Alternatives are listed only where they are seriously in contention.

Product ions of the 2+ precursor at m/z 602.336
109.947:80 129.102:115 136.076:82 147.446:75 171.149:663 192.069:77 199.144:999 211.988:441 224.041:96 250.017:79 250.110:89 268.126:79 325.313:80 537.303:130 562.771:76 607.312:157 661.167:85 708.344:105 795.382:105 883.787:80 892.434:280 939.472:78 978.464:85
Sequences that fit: none found

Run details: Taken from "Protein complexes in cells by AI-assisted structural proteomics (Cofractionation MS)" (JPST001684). The sample under study is from Bacillus subtilis subsp. subtilis str. 168. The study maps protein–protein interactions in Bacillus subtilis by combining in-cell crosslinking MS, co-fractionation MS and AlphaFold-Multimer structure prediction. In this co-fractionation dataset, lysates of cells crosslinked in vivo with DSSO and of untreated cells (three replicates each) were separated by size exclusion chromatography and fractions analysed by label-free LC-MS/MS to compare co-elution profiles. Digested with trypsin. The data come from Q Exactive.